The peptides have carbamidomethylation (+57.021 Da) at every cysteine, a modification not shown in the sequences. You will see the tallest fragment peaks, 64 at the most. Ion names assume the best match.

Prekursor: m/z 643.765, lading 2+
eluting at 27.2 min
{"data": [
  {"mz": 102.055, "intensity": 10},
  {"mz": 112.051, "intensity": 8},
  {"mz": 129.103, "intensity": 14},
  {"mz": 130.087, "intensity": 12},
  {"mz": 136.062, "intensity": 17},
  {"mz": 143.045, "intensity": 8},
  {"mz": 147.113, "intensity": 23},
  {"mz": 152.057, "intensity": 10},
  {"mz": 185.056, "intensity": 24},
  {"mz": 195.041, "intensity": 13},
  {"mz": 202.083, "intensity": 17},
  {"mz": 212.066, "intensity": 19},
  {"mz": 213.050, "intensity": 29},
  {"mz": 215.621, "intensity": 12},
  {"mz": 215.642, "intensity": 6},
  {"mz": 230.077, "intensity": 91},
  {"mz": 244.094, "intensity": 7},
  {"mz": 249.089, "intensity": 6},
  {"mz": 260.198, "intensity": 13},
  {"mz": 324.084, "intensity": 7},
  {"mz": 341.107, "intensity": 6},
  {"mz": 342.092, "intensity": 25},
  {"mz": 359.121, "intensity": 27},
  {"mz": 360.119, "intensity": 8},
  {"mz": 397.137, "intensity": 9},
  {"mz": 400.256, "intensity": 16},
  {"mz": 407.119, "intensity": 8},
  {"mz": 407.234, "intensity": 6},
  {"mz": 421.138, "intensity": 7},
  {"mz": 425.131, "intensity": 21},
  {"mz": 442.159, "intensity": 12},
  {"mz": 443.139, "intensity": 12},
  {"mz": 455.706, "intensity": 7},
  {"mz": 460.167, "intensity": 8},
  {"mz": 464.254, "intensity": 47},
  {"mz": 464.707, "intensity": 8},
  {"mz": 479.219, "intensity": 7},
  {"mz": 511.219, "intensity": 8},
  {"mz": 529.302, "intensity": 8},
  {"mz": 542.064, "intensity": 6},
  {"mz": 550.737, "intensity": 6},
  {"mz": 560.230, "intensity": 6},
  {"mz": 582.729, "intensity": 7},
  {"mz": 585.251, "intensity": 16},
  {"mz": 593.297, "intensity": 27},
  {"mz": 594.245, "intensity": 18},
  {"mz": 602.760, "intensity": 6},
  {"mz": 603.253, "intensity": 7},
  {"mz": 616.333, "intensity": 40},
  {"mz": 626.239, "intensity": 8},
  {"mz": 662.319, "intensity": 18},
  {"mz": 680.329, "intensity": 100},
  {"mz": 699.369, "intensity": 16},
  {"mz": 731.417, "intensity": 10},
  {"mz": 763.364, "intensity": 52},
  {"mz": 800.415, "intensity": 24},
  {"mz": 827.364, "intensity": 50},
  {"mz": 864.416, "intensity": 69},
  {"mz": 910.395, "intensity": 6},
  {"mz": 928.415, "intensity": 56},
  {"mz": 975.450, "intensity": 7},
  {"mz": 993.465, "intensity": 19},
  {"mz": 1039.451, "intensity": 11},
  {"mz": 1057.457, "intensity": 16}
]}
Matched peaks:
ion	m/z
y1+	147.113
y2+	260.198
y3+	407.234
y4+	464.254
y5+	593.297
y6+	680.329
y7+	827.364
y8+	928.415
y8++	464.707
y9+	1057.457
b2+	230.077
b3+	359.121
b4+	460.167
y1-H2O+	129.103
y1-NH3+	130.087
y4-CH4SO+	400.256
y5-CH4SO+	529.302
y6-CH4SO+	616.333
y6-H2O+	662.319
y7-CH4SO+	763.364
y8-CH4SO+	864.416
y8-H2O+	910.395
y8-H2O++	455.706
y9-H2O+	1039.451
b2-H2O+	212.066
b2-NH3+	213.050
b3-H2O+	341.107
b3-NH3+	342.092
b4-H2O+	442.159
b4-NH3+	443.139
a2+	202.083
internal NE	244.094
internal TM(+15.99)	249.089
internal M(+15.99)SEG	421.138
imm. E	102.055
Best match: DNETM(+15.99)SEGM(+15.99)IK
Assignment confidence: secure
Mods: oxidation on M5 and oxidation on M9
Matched intensity: 73%
Neutral mass: 1285.515 Da

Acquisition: Sample organism: Segatella baroniae B14. Conditions of this sample: strain: B14; material: cells; medium: M2-B. Protease: trypsin. These are HCD spectra acquired on Q Exactive HF.